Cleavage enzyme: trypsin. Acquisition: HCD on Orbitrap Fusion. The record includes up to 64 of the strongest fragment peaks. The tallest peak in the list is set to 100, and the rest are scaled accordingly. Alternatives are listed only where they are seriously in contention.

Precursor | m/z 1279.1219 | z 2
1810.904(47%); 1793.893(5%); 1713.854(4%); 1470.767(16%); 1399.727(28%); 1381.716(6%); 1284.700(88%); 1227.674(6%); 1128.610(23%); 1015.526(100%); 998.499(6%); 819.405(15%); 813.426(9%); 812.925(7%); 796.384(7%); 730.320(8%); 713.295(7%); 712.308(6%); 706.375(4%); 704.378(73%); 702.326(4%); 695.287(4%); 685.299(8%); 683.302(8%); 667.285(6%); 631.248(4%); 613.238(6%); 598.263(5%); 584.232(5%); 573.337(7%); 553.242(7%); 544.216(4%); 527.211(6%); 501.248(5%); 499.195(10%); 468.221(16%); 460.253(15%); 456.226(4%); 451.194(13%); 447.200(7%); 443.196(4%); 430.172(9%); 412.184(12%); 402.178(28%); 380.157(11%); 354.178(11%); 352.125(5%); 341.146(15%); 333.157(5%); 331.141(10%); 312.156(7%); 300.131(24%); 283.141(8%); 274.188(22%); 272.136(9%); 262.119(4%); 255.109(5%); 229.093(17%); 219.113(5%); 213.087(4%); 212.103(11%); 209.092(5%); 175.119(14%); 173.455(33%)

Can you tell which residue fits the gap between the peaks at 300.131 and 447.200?
The match is phenylalanine (F): gap 147.069, residue mass 147.068.

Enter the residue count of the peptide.
The peptide is 25 residues long.

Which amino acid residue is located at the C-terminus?
R = arginine.

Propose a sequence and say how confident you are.
GGNAFNSVPNEAN(deam)GVIPVDMLGEVR
Match probability: 99%

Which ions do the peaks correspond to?
  175.12 y1
  212.10 internal PN
  219.11 internal AF
  229.09 b3
  262.12 internal FN
  272.14 a4
  274.19 y2
  300.13 b4
  312.16 internal PVD
  333.16 internal NAF
  341.15 internal PNE
  412.18 internal PNEA
  430.17 b5-17
  443.20 internal PVDM
  447.20 b5
  460.25 y4
  527.21 internal PNEAN(deam)
  544.22 b6-17
  573.34 y5
  584.23 internal PNEAN(deam)G
  631.25 b7-17
  704.38 y6
  730.32 b8-17
  819.41 y7
  998.50 y9-17
  1015.53 y9
  1128.61 y10
  1227.67 y11
  1284.70 y12
  1381.72 y13-18
  1399.73 y13
  1470.77 y14
  1713.85 y16
  1793.89 y17-17
  1810.90 y17

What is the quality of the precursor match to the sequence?
The calculated value is m/z 1279.1212, and the resulting error is +0.5 ppm.

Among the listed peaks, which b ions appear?
b3, b4 and b5.

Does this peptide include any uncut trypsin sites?
Zero missed sites.

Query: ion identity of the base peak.
m/z 1015.526 = y9; the last 9 residues (PVDMLGEVR), charge 1+.